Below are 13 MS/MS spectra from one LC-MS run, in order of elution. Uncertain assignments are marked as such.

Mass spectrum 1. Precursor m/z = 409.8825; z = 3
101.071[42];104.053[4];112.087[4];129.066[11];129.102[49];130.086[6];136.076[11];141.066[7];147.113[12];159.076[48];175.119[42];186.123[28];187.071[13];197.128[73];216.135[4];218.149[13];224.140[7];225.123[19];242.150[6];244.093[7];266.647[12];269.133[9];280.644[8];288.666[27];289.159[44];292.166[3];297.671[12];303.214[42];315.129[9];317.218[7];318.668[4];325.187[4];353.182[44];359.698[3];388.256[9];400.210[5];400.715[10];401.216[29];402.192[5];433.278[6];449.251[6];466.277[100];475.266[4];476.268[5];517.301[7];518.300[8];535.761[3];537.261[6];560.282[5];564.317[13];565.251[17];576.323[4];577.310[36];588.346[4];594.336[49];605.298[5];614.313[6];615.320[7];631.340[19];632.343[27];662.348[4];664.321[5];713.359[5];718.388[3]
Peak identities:
  104.053 immonium M
  112.087 immonium R-NH3
  129.102 y1-H2O
  130.086 y1-NH3
  136.076 immonium Y
  147.113 y1
  402.192 b3
  433.278 y4
  537.261 a4
  564.317 y5
  565.251 b4
  664.321 b5
Best match: MRNYVMASKK (90%)
Error: -0.6 ppm | Bond coverage: 5 of 9 | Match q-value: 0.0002 | Protein's organism: Akkermansia muciniphila | Neutral mass: 1226.626 Da

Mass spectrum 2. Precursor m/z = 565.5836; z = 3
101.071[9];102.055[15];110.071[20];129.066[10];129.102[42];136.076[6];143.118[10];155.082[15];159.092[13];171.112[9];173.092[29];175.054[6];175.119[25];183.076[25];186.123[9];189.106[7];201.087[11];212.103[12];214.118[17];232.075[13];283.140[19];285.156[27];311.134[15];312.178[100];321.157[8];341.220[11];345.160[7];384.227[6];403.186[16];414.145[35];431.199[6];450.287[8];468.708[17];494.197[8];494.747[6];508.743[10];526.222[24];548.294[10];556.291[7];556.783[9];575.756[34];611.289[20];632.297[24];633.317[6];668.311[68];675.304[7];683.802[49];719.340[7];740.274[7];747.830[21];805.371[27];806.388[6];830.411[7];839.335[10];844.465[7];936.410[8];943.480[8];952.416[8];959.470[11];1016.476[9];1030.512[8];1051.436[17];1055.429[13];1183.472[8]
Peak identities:
  101.071 AG-CO internal
  102.055 a1
  110.071 immonium H
  129.066 AG internal
  155.082 GP internal
  173.092 a2
  175.054 AC internal
  175.119 y1
  183.076 b2-H2O
  201.087 b2
  232.075 GAC internal
  311.134 b4-H2O
  312.178 y2
  345.160 GACL internal
  403.186 y7 2+
  414.145 b5-H2O
  431.199 CLVD internal
  468.708 y8 2+
  526.222 y9 2+
  575.756 y10 2+
  611.289 y5
  632.297 y11 2+
  668.311 y6
  683.802 y12 2+
  747.830 y14 2+
  805.371 y7
  936.410 y8
  1051.436 y9
Best match: EAGACLVDMHGPSDHR (99%)
Error: -0.6 ppm | Bond coverage: 11 of 15 | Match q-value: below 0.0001 | Protein's organism: Akkermansia muciniphila | Neutral mass: 1693.729 Da

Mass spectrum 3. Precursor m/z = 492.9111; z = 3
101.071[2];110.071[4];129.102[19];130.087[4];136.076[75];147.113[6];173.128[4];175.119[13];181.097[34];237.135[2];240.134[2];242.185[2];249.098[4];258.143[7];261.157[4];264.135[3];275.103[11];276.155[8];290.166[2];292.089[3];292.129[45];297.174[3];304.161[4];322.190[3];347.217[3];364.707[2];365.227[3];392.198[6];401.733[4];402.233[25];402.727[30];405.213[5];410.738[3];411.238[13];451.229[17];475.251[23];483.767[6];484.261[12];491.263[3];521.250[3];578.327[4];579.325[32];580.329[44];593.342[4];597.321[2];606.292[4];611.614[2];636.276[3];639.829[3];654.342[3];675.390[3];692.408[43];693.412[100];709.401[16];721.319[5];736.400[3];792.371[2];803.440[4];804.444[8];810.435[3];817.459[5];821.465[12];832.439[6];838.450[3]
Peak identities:
  110.071 immonium H
  129.102 y1-H2O
  130.087 y1-NH3
  136.076 immonium Y
  147.113 y1
  261.157 y2
  297.174 b5 2+
  347.217 b3-H2O
  365.227 b3
  392.198 y3
  491.263 y4
  593.342 b5
  606.292 y5
  721.319 y6
Best match: KHVLDYDDVMNK (99%)
Error: +2.4 ppm | Bond coverage: 8 of 11 | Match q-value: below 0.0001 | Protein's organism: Akkermansia muciniphila | Neutral mass: 1475.711 Da

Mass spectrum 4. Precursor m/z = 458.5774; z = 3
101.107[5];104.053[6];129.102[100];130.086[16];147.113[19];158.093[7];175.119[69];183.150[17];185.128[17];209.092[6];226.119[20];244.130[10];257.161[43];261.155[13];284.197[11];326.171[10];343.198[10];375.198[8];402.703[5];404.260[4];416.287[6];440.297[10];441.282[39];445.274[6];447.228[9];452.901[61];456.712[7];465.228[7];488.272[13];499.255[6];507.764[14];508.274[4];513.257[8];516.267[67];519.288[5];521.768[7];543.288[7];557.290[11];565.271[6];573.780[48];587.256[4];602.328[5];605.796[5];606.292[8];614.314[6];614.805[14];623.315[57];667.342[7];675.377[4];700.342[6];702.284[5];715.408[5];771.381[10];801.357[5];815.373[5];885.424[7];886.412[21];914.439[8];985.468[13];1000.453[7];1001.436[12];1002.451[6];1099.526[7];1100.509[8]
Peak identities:
  101.107 a1
  129.102 y1-H2O
  130.086 y1-NH3
  147.113 y1
  185.128 LA internal
  244.130 y2-NH3
  261.155 y2
  326.171 b3-NH3
  343.198 b3
  445.274 y4
  452.901 p-NH3 3+
  456.712 b7-NH3 2+
  465.228 b7 2+
  513.257 b8-NH3 2+
  516.267 y8 2+
  521.768 b8 2+
  557.290 b9 2+
  565.271 y9-NH3 2+
  573.780 y9 2+
  587.256 WRDE internal
  605.796 b10-NH3 2+
  606.292 b10-NH3 2+ 13C
  614.314 b10 2+
  614.805 y10-NH3 2+
  623.315 y10 2+
Best match: KVDWRDELANK (99%)
Error: +0.3 ppm | Bond coverage: 7 of 10 | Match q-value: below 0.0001 | Protein's organism: Akkermansia muciniphila | Neutral mass: 1372.710 Da

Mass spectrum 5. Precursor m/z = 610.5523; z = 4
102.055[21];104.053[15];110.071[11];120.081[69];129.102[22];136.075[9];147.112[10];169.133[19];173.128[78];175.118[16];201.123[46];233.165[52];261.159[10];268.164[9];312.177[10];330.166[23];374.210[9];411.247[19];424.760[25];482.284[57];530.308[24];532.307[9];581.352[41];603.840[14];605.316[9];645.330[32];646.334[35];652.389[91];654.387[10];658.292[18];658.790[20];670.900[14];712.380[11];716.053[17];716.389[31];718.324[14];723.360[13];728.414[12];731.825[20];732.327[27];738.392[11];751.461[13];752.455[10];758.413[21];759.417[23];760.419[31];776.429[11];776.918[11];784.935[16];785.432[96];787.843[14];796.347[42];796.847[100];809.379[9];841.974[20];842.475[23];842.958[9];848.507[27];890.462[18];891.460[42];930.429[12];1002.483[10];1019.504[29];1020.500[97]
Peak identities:
  102.055 immonium E
  104.053 immonium M
  110.071 immonium H
  120.081 immonium F
  175.118 y1
  268.164 PVA internal
  312.177 y2
  411.247 y3
  424.760 y8 2+
  482.284 y4
  581.352 y5
  652.389 y6
  658.292 b12 2+
  658.790 b12 2+ 13C
  731.825 b13 2+
  732.327 b13 2+ 13C
  751.461 y7
  796.347 b14 2+
  848.507 y8
Best match: MNKAFEEHSPSGFEPVAVAVHR (90%)
Error: -0.0 ppm | Bond coverage: 10 of 21 | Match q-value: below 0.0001 | Protein's organism: Akkermansia muciniphila | Neutral mass: 2438.180 Da
Another precursor seems to contribute: TVEMLDGVQAR (2+, m/z 609.81): b2 201.123, b3 330.166, y5 530.308, y6 645.330, y7 758.413

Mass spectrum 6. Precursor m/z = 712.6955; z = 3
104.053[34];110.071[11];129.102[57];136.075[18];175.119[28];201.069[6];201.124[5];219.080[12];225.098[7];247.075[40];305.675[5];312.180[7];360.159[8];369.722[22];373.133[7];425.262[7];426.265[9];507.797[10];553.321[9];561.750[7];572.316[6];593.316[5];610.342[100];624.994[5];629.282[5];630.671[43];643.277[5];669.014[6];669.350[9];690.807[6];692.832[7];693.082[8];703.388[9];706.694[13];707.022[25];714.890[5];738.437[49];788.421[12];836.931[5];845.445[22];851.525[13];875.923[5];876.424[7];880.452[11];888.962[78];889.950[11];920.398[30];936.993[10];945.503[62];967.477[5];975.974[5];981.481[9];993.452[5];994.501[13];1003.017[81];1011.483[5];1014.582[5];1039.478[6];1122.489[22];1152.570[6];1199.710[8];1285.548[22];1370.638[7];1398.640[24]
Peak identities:
  104.053 immonium M
  110.071 immonium H
  136.075 immonium Y
  175.119 y1
  201.124 LS internal
  219.080 a2
  247.075 b2
  305.675 y5 2+
  312.180 y2
  360.159 b3
  369.722 y6 2+
  425.262 y3
  426.265 y7 2+
  507.797 y8 2+
  553.321 y4
  561.750 b9 2+
  572.316 y9 2+
  593.316 y5-NH3
  610.342 y5
  630.671 y15 3+
  643.277 b10 2+
  669.014 y16 3+
  669.350 y16 3+ 13C
  706.694 p-H2O 3+
  707.022 p-NH3 3+
  714.890 y11 2+
  738.437 y6
  788.421 y12 2+
  836.931 y13-NH3 2+
  845.445 y13 2+
  851.525 y7
  880.452 y14-NH3 2+
  888.962 y14 2+
  936.993 y15-NH3 2+
  945.503 y15 2+
  981.481 b16 2+
  993.452 b8
  994.501 y16-NH3 2+
  1003.017 y16 2+
  1014.582 y8
  1122.489 b9
  1285.548 b10
  1370.638 a11
  1398.640 b11
Best match: MDLSNFREEYLKGQLHR (99%)
Error: +3.0 ppm | Bond coverage: 15 of 16 | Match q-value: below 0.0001 | Protein's organism: Akkermansia muciniphila | Neutral mass: 2135.065 Da

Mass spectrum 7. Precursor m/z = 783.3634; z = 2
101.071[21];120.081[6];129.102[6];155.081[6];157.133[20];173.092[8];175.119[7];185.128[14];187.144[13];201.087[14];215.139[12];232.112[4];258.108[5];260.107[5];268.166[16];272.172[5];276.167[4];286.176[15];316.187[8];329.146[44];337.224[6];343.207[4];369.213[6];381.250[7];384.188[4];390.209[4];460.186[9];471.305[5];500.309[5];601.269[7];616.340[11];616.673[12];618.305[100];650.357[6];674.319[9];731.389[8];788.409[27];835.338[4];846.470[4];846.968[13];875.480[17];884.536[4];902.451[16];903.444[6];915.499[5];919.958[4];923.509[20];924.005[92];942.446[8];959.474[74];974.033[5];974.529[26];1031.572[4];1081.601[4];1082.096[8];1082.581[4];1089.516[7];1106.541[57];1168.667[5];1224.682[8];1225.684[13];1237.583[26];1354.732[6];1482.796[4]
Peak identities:
  101.071 immonium Q
  120.081 immonium F
  173.092 a2
  175.119 y1
  201.087 b2
  232.112 QM-CO internal
  258.108 EQ internal
  260.107 QM internal
  268.166 GLP internal
  276.167 y2
  329.146 b3
  390.209 y3
  460.186 b4
  618.305 y5
  674.319 y12-H2O 2+
  731.389 y6
  788.409 y7
  835.338 b8
  902.451 y8
  942.446 y9-NH3
  959.474 y9
  1089.516 y10-NH3
  1106.541 y10
  1237.583 y11
Best match: AEQMFGNGLPMNTR (99%)
Error: -0.2 ppm | Bond coverage: 11 of 13 | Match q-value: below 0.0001 | Protein's organism: Akkermansia muciniphila | Neutral mass: 1564.712 Da
Another precursor seems to contribute: AITITPGPIQEGPWGKVEKAPR (3+, m/z 782.44): b2 185.128, y2 272.172, b3 286.176, y3 343.207, y4 471.305, b5 500.309, y8 884.536, y11 1224.682

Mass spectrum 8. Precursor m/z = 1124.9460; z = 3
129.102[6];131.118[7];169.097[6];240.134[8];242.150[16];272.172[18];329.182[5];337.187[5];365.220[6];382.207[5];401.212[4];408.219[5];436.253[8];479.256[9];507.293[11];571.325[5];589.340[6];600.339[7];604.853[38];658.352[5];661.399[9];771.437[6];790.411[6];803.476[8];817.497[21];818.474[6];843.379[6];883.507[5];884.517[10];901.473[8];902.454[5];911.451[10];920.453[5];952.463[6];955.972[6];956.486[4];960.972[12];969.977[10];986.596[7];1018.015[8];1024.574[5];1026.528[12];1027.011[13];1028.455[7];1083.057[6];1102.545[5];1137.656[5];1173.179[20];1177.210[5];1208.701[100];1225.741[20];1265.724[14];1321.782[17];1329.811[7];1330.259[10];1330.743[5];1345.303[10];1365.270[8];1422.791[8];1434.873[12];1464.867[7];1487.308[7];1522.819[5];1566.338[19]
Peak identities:
  242.150 b2
  272.172 y2
  329.182 b3
  382.207 b4-H2O
  401.212 y3
  604.853 y10 2+
  658.352 y5
  661.399 y11 2+
  771.437 y6
  843.379 b8
  884.517 y7
  911.451 b18-H2O 2+
  920.453 b18 2+
  960.972 b19-H2O 2+
  969.977 b19 2+
  1018.015 b20-NH3 2+
  1026.528 b20 2+
  1028.455 b10
  1083.057 b21 2+
  1173.179 y21 2+
  1208.701 y10
  1265.724 y23 2+
  1321.782 y11
  1365.270 y25 2+
  1422.791 y26 2+
  1434.873 y12
  1487.308 y27 2+
  1522.819 y28 2+
  1566.338 y29 2+
Best match: LQSAEDAQGQPLRVDGSSVIIPNILLEKEPR (99%)
Error: +3.3 ppm | Bond coverage: 16 of 30 | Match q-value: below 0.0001 | Protein's organism: Akkermansia muciniphila | Neutral mass: 3371.816 Da

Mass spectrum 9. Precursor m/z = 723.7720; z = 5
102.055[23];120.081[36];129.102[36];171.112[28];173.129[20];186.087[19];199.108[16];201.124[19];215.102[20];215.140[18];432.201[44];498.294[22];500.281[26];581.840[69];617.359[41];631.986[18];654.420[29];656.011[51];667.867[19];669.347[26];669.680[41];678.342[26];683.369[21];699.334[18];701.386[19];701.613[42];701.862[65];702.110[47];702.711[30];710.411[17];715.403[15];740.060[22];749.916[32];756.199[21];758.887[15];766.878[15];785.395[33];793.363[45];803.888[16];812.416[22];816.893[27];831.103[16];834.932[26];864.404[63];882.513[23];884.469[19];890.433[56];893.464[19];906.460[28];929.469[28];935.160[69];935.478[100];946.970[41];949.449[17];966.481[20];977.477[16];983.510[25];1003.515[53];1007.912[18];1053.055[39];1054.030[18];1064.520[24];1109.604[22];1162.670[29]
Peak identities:
  102.055 immonium E
  120.081 immonium F
  215.102 b2
  498.294 b5
  669.347 y16 3+
  669.680 y16 3+ 13C
  683.369 b7
  740.060 y18 3+
  812.416 b8
  816.893 y13 2+
  890.433 y14 2+
  935.160 y24 3+
  946.970 y15 2+
  949.449 y7-NH3
  966.481 y7
  1003.515 y16 2+
  1053.055 y17 2+
  1109.604 y18 2+
Best match: VDLGLGQEPTDSNALVLLFTHENGKWKYDQAR (90%)
Error: +2.0 ppm | Bond coverage: 11 of 31 | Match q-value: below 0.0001 | Protein's organism: Akkermansia muciniphila | Neutral mass: 3613.824 Da
Another precursor seems to contribute: TKLPTIPGQVASIADFVPGCR (3+, m/z 724.06): y4 432.201, b6 654.420, y6 678.342, y7 793.363, y8 864.404, y10 1064.520

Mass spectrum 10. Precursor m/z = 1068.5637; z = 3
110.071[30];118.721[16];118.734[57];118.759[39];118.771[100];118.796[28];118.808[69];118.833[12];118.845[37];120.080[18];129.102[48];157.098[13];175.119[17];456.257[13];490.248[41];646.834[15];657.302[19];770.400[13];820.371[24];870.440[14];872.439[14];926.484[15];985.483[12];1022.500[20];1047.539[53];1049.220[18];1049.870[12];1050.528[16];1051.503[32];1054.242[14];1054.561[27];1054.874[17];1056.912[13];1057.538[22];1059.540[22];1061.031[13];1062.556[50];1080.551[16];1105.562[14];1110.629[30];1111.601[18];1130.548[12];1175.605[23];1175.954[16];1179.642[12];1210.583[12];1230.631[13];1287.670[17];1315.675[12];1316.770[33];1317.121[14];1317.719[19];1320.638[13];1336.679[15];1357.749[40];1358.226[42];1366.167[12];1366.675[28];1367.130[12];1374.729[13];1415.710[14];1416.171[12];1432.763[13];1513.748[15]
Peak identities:
  175.119 y1
  456.257 b4
  490.248 y4
  926.484 y17 2+
  1047.539 y19 2+
  1062.556 b20 2+
  1080.551 y9
  1110.629 b10
  1357.749 b25 2+
  1374.729 y25 2+
Best match: IARDLALLEDLERTAGGSLEGKLYEPMSR (60%)
Neutral mass: 3202.669 Da

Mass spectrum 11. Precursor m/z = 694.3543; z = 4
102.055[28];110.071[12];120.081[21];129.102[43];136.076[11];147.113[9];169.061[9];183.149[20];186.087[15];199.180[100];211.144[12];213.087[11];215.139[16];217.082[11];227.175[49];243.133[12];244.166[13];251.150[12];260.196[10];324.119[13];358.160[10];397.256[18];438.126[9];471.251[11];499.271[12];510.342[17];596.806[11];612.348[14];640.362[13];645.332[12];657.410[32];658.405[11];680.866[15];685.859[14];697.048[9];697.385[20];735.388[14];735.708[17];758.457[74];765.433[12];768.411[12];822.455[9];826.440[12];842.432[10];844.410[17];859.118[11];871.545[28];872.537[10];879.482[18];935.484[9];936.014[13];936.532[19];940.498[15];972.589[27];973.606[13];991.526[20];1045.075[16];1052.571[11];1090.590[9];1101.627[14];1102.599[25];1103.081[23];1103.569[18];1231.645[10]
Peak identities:
  120.081 immonium F
  129.102 y1-H2O
  136.076 immonium Y
  147.113 y1
  169.061 b2-NH3
  186.087 b2
  244.166 y2
  697.048 y18 3+
  697.385 y18 3+ 13C
  735.388 y19 3+
  765.433 y13 2+
  768.411 y20 3+
  844.410 b23 3+
  879.482 y15 2+
  936.014 y16 2+
  1045.075 y18 2+
  1231.645 y10
Best match: ANNGDVDSMLDLGKLFYTGSRLYPK (90%)
Error: +4.9 ppm | Bond coverage: 10 of 24 | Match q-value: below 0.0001 | Protein's organism: Akkermansia muciniphila | Neutral mass: 2773.388 Da

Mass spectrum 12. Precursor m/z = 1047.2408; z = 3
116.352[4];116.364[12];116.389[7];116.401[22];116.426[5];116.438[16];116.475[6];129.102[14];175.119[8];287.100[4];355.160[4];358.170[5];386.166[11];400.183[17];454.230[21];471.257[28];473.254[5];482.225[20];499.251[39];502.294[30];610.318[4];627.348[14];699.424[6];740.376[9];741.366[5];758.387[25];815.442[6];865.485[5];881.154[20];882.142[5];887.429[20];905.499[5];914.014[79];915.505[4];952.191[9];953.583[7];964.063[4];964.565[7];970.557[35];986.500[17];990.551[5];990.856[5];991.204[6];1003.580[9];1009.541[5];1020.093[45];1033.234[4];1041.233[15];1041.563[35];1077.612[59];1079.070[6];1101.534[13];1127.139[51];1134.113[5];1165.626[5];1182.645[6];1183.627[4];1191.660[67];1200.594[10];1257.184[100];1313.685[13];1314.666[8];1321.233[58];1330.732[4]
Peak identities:
  175.119 y1
  287.100 GDN internal
  386.166 GDNV internal
  400.183 b4
  471.257 a5
  473.254 NVKM internal
  482.225 b5-NH3
  499.251 b5
  502.294 y10 2+
  610.318 b6-NH3
  627.348 b6
  740.376 b7-H2O
  741.366 b7-NH3
  758.387 b7
  865.485 y17 2+
  887.429 b8
  905.499 y18-NH3 2+
  914.014 y18 2+
  952.191 y27 3+
  970.557 y19 2+
  986.500 b9
  1003.580 y10
  1009.541 y29 3+
  1020.093 y20 2+
  1041.233 p-H2O 3+
  1041.563 p-NH3 3+
  1077.612 y21 2+
  1101.534 b10
  1127.139 y22 2+
  1182.645 b22 2+
  1191.660 y23 2+
  1200.594 b11
  1257.184 y24 2+
  1313.685 b12
  1321.233 y25 2+
Best match: LGDNVKMEVDVIPTGNLLIDRALGVGGFAR (90%)
Error: +4.7 ppm | Bond coverage: 15 of 29 | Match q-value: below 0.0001 | Protein's organism: Akkermansia muciniphila | Neutral mass: 3138.701 Da

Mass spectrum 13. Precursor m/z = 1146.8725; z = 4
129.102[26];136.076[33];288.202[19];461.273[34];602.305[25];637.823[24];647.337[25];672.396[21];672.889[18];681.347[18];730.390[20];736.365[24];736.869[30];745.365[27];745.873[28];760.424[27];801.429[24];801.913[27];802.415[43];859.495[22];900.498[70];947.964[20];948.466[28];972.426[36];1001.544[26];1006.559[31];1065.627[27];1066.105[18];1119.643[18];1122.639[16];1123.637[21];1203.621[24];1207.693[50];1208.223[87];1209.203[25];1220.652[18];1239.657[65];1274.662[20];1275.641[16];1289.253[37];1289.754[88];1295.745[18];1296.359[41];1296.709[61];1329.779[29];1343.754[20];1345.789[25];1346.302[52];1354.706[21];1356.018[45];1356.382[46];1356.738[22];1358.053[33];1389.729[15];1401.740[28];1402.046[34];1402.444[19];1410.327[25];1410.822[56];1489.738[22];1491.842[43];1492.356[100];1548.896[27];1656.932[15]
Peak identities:
  129.102 y1-H2O
  136.076 immonium Y
  461.273 y4
  602.305 b11 2+
  637.823 b12 2+
  647.337 y6
  681.347 b13 2+
  730.390 b6
  736.365 b14-H2O 2+
  736.869 b14-NH3 2+
  745.365 b14 2+
  745.873 b14 2+ 13C
  760.424 y7
  801.429 b7
  801.913 b15 2+
  802.415 b15 2+ 13C
  859.495 y8
  900.498 b8
  947.964 b17 2+
  948.466 b17 2+ 13C
  1001.544 b9
  1006.559 y9
  1119.643 y10
  1122.639 y19 2+
  1203.621 b11
  1207.693 y21 2+
  1274.662 b12
  1329.779 y12
  1345.789 y23 2+
  1346.302 y23 2+ 13C
  1489.738 b14
  1491.842 y25 2+
  1492.356 y25 2+ 13C
Best match: LRMLTDAVTSDASQIYELYGIDIKPKWFPLLFVLADGKEK (90%)
Error: +4.8 ppm | Bond coverage: 19 of 39 | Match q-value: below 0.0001 | Protein's organism: Akkermansia muciniphila | Neutral mass: 4583.461 Da

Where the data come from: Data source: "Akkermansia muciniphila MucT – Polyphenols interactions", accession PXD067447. Sampled organism(s): Akkermansia muciniphila ATCC BAA-835. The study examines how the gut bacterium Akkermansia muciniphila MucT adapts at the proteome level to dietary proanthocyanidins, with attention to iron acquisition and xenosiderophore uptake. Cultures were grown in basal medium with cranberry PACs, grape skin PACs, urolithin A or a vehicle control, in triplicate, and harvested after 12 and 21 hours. The peptides come from proteins digested with trypsin. Instrument = Orbitrap Exploris 480; fragmentation = HCD.